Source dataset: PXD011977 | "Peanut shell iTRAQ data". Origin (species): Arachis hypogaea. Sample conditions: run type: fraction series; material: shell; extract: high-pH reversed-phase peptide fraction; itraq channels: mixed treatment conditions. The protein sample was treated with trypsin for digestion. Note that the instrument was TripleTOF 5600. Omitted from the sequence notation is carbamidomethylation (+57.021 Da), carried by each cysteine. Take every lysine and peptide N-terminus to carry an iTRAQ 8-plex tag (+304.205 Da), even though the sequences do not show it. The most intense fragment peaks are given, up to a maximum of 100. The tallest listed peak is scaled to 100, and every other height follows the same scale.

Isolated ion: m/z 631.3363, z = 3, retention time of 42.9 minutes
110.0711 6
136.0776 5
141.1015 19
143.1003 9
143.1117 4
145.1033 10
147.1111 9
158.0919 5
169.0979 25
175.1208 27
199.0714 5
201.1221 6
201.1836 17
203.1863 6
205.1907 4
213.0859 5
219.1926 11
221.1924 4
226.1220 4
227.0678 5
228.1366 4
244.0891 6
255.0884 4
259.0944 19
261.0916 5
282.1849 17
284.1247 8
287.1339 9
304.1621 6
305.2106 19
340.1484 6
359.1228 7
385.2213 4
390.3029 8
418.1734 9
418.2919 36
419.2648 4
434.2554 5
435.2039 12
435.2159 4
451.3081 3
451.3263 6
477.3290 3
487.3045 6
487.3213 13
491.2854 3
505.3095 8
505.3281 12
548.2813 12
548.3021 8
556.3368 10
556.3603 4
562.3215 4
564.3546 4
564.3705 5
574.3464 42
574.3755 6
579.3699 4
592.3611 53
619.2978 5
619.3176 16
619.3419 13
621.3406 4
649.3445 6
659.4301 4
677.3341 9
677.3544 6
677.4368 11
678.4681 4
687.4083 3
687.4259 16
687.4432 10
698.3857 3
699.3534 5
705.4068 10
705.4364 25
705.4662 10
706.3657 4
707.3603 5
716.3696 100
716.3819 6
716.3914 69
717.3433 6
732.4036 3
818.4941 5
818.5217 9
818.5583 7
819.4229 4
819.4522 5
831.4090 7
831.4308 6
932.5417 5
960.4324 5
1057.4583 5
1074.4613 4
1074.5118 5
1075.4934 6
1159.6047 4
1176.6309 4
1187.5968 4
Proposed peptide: LSSLLNEDPAIMER
Probability: 99%
Other candidates: none
Mods: only the fixed ones; Calculated mass: 1891.0028 Da; Mass error: -8.3 ppm; Share of listed intensity explained: 37%; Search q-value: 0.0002; Neutral mass: 1890.987 Da
Ion assignments:
592.3611	b3
574.3464	b3-H2O
418.2919	b1
175.1208	y1
705.4364	b4
305.2106	whole tag
619.3176	y5
687.4259	b4-H2O
487.3213	b2-H2O
548.2813	y4
435.2039	y3
505.3281	b2
418.1734	y3-NH3
818.5217	b5
287.1339	y2-NH3
390.3029	a1
284.1247	DPA internal
831.4090	y7
304.1621	y2
716.3819	y6
699.3534	y6-NH3
158.0919	y1-NH3
960.4324	y8
1057.4583	y9-NH3
564.3705	a3
1176.6309	b8
1159.6047	b8-NH3
477.3290	a2